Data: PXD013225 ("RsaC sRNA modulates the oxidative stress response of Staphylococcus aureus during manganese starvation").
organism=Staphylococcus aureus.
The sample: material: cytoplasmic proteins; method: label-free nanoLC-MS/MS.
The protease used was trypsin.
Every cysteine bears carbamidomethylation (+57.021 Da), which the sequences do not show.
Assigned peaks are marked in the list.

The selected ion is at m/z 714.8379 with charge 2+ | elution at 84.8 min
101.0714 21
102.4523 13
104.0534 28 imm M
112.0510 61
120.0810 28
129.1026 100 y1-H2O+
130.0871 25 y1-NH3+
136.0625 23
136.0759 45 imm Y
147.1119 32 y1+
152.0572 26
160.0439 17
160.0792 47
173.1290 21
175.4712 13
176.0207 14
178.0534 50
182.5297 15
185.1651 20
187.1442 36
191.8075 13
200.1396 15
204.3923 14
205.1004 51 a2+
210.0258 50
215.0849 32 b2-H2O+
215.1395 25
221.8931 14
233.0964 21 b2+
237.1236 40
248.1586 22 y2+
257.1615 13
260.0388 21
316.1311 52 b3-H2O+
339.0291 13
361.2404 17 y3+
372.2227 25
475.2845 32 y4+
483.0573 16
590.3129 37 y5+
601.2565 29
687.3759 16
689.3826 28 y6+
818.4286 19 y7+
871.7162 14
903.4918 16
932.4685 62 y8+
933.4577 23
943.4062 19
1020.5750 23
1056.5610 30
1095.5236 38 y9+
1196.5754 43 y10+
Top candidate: MTTYNEVDNLTK (prob. 0.99)
PTMs: none; Formula: C60H97N15O23S; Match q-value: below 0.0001; Precursor neutral mass: 1427.661 Da; Residues the ladder does not order: M1-T2